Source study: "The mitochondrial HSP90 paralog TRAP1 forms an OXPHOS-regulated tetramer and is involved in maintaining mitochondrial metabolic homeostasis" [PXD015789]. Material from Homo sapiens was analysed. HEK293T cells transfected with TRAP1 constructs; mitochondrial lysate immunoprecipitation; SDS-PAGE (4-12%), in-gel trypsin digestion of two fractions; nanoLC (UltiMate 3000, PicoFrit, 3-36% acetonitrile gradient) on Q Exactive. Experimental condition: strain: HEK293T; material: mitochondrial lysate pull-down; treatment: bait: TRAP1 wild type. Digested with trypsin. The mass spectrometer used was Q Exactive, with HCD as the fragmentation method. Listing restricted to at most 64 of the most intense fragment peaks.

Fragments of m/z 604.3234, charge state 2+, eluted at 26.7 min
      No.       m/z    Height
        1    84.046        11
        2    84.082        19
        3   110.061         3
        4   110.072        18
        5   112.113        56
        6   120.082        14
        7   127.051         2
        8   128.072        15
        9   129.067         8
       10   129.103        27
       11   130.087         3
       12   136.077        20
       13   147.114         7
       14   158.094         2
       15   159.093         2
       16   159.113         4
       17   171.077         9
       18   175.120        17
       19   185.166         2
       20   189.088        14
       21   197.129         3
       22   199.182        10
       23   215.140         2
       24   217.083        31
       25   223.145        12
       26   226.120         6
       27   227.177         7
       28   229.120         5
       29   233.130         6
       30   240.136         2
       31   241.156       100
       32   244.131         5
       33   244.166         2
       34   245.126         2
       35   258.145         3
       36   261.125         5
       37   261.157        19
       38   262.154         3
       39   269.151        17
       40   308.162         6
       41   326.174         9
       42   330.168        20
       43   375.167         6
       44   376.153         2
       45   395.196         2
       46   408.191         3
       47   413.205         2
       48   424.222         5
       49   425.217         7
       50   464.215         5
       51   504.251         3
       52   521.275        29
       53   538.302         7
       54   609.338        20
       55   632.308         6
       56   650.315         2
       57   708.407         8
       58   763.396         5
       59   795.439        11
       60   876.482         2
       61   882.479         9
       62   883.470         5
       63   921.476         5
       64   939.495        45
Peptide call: [Delta:H(2)C(2)]-ELGSSVALYSR (favoured, 80%) or something else (outside chance, 20%)
Peak assignments: 84.046 is E-18 immonium, 128.072 is a1, 136.077 is Y immonium, 158.094 is y1-17, 175.120 is y1, 240.136 is LGS-18 internal, 241.156 is a2, 245.126 is y2-17, 258.145 is LGS internal, 262.154 is y2, 269.151 is b2, 308.162 is b3-18, 326.174 is b3, 395.196 is b4-18, 408.191 is y3-17, 413.205 is b4, 425.217 is y3, 521.275 is y4-17, 538.302 is y4, 609.338 is y5, 708.407 is y6, 795.439 is y7, 882.479 is y8, 921.476 is y9-18, 939.495 is y9